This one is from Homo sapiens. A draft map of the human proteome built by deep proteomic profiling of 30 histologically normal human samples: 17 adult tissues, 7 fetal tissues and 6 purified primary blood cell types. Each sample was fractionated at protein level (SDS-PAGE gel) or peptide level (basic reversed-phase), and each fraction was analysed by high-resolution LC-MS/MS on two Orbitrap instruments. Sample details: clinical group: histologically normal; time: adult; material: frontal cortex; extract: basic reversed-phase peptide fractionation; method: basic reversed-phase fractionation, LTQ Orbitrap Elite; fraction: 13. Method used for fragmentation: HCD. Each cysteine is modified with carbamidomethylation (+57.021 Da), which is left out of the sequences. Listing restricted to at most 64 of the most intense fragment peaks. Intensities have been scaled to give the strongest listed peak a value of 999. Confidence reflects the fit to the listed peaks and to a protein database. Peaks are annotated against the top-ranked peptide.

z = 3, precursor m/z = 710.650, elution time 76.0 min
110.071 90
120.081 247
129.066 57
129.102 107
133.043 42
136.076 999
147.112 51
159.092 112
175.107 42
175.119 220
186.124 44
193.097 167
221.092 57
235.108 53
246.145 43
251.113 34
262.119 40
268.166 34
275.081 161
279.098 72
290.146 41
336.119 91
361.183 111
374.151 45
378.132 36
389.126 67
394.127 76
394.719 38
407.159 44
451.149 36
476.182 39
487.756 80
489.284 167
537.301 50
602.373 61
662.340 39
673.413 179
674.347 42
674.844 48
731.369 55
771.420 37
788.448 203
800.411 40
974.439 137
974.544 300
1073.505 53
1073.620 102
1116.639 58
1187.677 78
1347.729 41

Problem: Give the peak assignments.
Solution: y(1) +R 175.119; y(2) +D 290.146; y(3) +A 361.183; y(4) +K 489.284; y(5) +L 602.373; y(7)++ +DA 394.719; y(8)++ +W 487.756; y(9)++ +V 537.301; b(2) +AG 129.066; b(4) +YD 407.159; int. GY-CO 193.097; int. GY 221.092; int. FN 262.119; int. NC 275.081; int. YD 279.098; int. GYD 336.119; int. CNV 374.151; int. DDF 378.132; int. NCN 389.126; int. YDD 394.127; int. GYDD 451.149; imm F 120.081; imm C(cam) 133.043; imm Y 136.076; imm W 159.092

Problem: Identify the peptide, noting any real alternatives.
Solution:
1. AGYDDFNCNVWDALKADR | 0.99

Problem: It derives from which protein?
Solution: Guanine nucleotide-binding protein G(I)/G(S)/G(T) subunit beta-1 (GNB1, P62873), residues 287 to 304.

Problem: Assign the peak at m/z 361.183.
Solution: The peak at m/z 361.183 is y(3): the last 3 residues (ADR), charge 1+.

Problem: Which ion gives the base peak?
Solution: m/z 136.076 is due to imm Y, that is, the immonium ion of tyrosine.

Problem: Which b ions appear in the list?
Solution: b2 and b4.